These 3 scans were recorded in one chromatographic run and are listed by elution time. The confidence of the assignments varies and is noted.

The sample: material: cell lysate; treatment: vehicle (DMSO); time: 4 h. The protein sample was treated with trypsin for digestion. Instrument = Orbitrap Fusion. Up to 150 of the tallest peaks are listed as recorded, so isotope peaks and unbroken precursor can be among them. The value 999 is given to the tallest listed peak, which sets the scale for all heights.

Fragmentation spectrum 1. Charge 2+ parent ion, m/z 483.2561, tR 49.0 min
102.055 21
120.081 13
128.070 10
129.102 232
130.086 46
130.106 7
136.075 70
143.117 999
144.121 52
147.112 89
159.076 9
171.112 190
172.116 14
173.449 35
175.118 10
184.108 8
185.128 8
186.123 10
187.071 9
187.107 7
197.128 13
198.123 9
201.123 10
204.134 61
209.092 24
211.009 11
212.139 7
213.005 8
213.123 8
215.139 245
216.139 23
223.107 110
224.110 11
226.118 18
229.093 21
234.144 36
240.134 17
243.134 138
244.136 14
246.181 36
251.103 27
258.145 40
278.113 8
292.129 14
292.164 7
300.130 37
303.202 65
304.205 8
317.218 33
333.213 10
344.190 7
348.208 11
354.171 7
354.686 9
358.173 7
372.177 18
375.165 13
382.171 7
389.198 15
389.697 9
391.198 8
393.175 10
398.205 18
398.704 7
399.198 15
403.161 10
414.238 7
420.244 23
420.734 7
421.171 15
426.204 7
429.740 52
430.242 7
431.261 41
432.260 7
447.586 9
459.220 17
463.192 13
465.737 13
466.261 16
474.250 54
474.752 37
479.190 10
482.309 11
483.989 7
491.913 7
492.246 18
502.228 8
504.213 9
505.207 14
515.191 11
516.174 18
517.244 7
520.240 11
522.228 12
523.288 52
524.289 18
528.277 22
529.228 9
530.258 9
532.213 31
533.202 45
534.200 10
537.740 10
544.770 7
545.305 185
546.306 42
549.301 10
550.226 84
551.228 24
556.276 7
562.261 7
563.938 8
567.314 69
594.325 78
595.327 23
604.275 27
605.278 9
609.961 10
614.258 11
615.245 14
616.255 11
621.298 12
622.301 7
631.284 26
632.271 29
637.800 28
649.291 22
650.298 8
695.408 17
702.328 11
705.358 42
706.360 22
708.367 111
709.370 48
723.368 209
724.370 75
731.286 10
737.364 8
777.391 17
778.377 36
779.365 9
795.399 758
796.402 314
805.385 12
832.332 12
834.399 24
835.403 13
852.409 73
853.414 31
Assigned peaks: 129.102 y1-H2O, 130.086 y1-NH3, 130.106 y1-H2O 13C, 136.075 immonium Y, 143.117 a2, 144.121 a2 13C, 147.112 y1, 171.112 b2, 172.116 b2 13C, 201.123 int(IS), 223.107 int(SY-CO), 224.110 int(SY-CO) 13C, 229.093 int(NN), 240.134 b3-H2O, 246.181 y2, 251.103 int(SY), 258.145 b3, 278.113 int(YN), 300.130 int(NNA), 317.218 y3, 354.686 y6++, 389.198 y7-H2O++, 389.697 y7-H2O++ 13C, 398.205 y7++, 398.704 y7++ 13C, 399.198 int(NNAV), 414.238 y4-NH3, 431.261 y4, 463.192 int(YNNA), 474.250 parent-H2O++, 474.752 parent-H2O++ 13C, 479.190 int(SYNN), 517.244 b5-H2O, 528.277 y5-NH3, 545.305 y5, 546.306 y5 13C, 621.298 a6, 622.301 a6 13C, 631.284 b6-H2O, 632.271 b6-NH3, 649.291 b6, 650.298 b6 13C, 708.367 y6, 709.370 y6 13C, 777.391 y7-H2O, 778.377 y7-NH3, 795.399 y7, 796.402 y7 13C
Interpretation: GISYNNAVK
ID confidence: very strong
Alternatives: -

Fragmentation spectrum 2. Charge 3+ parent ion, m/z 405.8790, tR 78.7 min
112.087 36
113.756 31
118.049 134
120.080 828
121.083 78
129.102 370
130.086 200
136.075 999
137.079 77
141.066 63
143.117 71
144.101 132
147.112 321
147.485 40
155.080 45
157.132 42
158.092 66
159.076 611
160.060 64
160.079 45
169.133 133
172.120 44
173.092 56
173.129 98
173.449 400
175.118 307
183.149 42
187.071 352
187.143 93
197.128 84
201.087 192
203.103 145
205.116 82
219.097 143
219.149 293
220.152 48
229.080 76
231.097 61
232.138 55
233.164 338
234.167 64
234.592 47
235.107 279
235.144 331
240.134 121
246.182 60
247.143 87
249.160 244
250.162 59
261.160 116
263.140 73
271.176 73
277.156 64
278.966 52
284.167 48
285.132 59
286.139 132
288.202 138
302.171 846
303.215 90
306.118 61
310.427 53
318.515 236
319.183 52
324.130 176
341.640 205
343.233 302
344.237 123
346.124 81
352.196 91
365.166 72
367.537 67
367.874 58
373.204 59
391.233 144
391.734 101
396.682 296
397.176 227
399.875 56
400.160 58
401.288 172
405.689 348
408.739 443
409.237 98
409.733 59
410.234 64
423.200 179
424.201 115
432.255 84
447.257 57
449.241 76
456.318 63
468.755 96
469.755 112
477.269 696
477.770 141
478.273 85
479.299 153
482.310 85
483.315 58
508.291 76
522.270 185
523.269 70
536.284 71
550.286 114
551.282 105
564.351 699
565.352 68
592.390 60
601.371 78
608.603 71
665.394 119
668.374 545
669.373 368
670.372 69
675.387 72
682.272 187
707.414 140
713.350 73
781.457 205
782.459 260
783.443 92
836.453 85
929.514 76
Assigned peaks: none
Interpretation: not identified

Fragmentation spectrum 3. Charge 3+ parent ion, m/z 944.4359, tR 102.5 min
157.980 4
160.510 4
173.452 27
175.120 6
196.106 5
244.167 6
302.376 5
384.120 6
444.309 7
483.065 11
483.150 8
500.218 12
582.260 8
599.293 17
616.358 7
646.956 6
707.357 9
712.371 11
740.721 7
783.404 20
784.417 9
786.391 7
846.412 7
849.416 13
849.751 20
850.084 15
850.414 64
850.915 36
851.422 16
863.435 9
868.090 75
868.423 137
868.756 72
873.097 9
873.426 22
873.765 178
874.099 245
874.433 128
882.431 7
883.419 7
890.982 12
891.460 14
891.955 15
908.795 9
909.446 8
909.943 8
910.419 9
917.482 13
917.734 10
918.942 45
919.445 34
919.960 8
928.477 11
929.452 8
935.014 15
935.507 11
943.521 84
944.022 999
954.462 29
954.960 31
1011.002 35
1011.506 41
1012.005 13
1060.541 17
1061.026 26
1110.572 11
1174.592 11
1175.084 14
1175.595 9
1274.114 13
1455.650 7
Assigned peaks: none
Interpretation: unassigned